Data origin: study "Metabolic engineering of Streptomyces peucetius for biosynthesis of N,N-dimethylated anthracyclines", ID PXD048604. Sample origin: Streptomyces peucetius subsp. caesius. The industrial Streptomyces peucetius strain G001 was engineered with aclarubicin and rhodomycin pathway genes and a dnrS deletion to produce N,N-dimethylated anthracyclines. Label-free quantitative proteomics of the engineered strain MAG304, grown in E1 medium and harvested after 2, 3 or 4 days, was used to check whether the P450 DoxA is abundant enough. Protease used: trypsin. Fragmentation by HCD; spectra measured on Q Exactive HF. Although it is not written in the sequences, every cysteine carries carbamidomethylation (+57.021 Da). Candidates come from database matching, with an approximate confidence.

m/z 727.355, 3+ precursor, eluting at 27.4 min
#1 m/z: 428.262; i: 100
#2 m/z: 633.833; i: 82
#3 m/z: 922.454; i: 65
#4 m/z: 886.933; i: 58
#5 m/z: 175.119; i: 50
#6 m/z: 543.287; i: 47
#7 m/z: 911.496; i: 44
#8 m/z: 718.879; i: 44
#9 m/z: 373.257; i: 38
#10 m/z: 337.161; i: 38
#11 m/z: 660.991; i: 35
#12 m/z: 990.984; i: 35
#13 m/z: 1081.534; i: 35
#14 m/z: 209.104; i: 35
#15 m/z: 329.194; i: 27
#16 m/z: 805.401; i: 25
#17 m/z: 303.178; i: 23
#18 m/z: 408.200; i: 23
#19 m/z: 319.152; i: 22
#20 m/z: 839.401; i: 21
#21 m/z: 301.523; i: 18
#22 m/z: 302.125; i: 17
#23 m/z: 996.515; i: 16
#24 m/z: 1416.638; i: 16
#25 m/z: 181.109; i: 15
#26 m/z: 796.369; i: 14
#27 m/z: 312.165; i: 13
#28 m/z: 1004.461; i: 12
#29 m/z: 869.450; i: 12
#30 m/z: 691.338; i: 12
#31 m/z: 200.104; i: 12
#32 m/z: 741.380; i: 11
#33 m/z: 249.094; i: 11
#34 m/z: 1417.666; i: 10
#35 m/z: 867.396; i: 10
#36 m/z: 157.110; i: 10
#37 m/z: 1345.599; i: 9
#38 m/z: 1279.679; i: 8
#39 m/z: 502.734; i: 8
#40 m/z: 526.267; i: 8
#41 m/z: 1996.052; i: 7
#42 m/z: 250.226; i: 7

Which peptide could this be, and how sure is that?
AQHAYEVDNRPVAGEDVPGR [confident, 99%]

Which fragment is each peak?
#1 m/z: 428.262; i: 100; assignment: y4
#2 m/z: 633.833; i: 82; assignment: y12²⁺
#3 m/z: 922.454; i: 65; assignment: y17²⁺
#4 m/z: 886.933; i: 58; assignment: y16²⁺
#5 m/z: 175.119; i: 50; assignment: y1
#6 m/z: 543.287; i: 47; assignment: y5
#7 m/z: 911.496; i: 44; assignment: none
#8 m/z: 718.879; i: 44; assignment: none
#9 m/z: 373.257; i: 38; assignment: none
#10 m/z: 337.161; i: 38; assignment: b3
#11 m/z: 660.991; i: 35; assignment: y18³⁺
#12 m/z: 990.984; i: 35; assignment: y18²⁺
#13 m/z: 1081.534; i: 35; assignment: none
#14 m/z: 209.104; i: 35; assignment: int HA
#15 m/z: 329.194; i: 27; assignment: y3
#16 m/z: 805.401; i: 25; assignment: y15²⁺
#17 m/z: 303.178; i: 23; assignment: none
#18 m/z: 408.200; i: 23; assignment: b4
#19 m/z: 319.152; i: 22; assignment: b3-H2O
#20 m/z: 839.401; i: 21; assignment: none
#21 m/z: 301.523; i: 18; assignment: none
#22 m/z: 302.125; i: 17; assignment: none
#23 m/z: 996.515; i: 16; assignment: y10
#24 m/z: 1416.638; i: 16; assignment: none
#25 m/z: 181.109; i: 15; assignment: int HA-CO
#26 m/z: 796.369; i: 14; assignment: none
#27 m/z: 312.165; i: 13; assignment: y3-NH3
#28 m/z: 1004.461; i: 12; assignment: none
#29 m/z: 869.450; i: 12; assignment: none
#30 m/z: 691.338; i: 12; assignment: y13²⁺
#31 m/z: 200.104; i: 12; assignment: b2
#32 m/z: 741.380; i: 11; assignment: none
#33 m/z: 249.094; i: 11; assignment: none
#34 m/z: 1417.666; i: 10; assignment: none
#35 m/z: 867.396; i: 10; assignment: none
#36 m/z: 157.110; i: 10; assignment: y1-H2O
#37 m/z: 1345.599; i: 9; assignment: none
#38 m/z: 1279.679; i: 8; assignment: none
#39 m/z: 502.734; i: 8; assignment: none
#40 m/z: 526.267; i: 8; assignment: y5-NH3
#41 m/z: 1996.052; i: 7; assignment: none
#42 m/z: 250.226; i: 7; assignment: none